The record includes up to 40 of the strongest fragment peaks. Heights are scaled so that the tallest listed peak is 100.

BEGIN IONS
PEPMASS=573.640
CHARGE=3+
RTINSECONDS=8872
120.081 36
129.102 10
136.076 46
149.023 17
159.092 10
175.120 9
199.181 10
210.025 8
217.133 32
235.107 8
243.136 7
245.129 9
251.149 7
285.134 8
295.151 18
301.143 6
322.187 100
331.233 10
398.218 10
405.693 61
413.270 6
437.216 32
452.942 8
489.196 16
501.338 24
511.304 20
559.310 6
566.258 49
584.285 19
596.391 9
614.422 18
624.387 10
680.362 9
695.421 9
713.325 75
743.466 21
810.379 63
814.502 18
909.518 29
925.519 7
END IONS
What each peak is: [(175.120, "y1 +R"), (322.187, "y2 +F"), (437.216, "y3 +D"), (566.258, "y4 +E"), (713.325, "y5 +F"), (810.379, "y6 +P"), (405.693, "y6(2+)"), (511.304, "b4"), (624.387, "b5 +L"), (695.421, "b6 +A"), (909.518, "b8 +DV"), (199.181, "a2"), (596.391, "a5"), (217.133, "int. PF-CO"), (245.129, "int. PF"), (251.149, "int. HL"), (285.134, "int. FH"), (398.218, "int. LFH"), (489.196, "int. PFED"), (120.081, "F immonium")]
Candidate sequences:
- ILFHLADVPFEDFR (90%)
Molecular formula: C83H119N19O21; Backbone bonds with an ion: 9 of 13

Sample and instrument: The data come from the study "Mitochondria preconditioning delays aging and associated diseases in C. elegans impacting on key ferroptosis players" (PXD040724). Sample origin: Caenorhabditis elegans. Experimental condition: material: whole worms; extract: tryptic digest of worm lysate. The protease used was trypsin. Instrument | Q Exactive.